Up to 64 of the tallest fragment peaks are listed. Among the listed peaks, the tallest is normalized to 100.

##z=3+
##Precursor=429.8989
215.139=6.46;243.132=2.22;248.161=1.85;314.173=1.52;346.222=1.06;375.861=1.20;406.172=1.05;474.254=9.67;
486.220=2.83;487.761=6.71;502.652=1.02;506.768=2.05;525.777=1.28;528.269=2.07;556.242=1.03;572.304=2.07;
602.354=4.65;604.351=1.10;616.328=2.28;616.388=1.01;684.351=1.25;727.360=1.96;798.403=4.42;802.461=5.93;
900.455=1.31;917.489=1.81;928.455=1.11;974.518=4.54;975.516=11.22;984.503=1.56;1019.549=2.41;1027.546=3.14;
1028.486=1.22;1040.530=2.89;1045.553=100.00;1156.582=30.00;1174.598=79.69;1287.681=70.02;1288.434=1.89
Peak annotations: 1045.553 y9 | 1174.598 y10 | 1287.681 precursor | 1156.582 y10-H2O | 474.254 y4 | 487.761 y8(2+) | 215.139 a2 | 802.461 y6 | 602.354 y5 | 974.518 y8 | 1027.546 y9-H2O | 1040.530 b9 | 486.220 b5 | 243.132 b2 | 248.161 y2 | 917.489 y7 | 314.173 b3 | 900.455 y7-NH3
Leading candidate: LEAGDK(lac)KPETK (prob. 85%)
Modified residues: lactylation on K6; Precursor mass error: +2.4 ppm; Cleavages seen: 8 of 10; Protein: NADH dehydrogenase [ubiquinone] iron-sulfur protein 3, mitochondrial (Ndufs3, Q9DCT2); Protein positions: 253-263; Measured neutral mass: 1286.675 Da; Residues whose order the peaks leave open: P8-E9, T10-K11

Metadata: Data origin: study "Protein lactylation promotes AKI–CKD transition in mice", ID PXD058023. Sample organism: Mus musculus. Recorded for this sample: material: kidney. Enzyme used for proteolysis: trypsin. The spectra were recorded on timsTOF Pro. Charge deconvolution was applied to those fragments whose charge was readable.